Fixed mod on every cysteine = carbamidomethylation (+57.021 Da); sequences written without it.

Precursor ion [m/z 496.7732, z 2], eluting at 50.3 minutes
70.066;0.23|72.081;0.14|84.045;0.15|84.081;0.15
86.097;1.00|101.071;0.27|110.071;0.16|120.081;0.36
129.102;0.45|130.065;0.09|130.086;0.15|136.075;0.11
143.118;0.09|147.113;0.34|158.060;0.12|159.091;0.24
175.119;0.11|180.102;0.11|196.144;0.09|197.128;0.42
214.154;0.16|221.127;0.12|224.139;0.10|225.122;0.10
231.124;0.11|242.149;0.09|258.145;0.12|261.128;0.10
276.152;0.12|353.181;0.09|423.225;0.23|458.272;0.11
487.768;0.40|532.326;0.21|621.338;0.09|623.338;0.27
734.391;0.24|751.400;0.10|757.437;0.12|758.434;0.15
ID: QLQSLFEK
Posterior probability: 0.99
Precursor error: -2.0 ppm
Bond coverage: 5 of 7
Source protein: Glutathione peroxidase (100114603, A0A7M7G8T9)
Location: 91-98
Protein's organism: Nasonia vitripennis
Observed mass: 991.532 Da
Interpreted peaks: immonium E-H2O (84.045), immonium K-NH3 (84.081), immonium L/I (86.097), a(1) (101.071), immonium F (120.081), y(1)-H2O (129.102), y(1)-NH3 (130.086), y(1) (147.113), a(2) (214.154), b(2)-H2O (224.139), b(2)-NH3 (225.122), b(2) (242.149), y(2)-H2O (258.145), y(2) (276.152), b(3)-NH3 (353.181), y(3) (423.225), p-H2O++ (487.768), y(5) (623.338), y(6) (751.400)

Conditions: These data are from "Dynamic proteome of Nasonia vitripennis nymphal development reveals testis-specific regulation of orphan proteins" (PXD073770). The specimen is from Nasonia vitripennis. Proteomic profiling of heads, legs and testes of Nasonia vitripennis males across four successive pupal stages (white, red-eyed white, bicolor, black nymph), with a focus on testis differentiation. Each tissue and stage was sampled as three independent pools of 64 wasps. Digestion was done with trypsin. The instrument used was Q Exactive HF.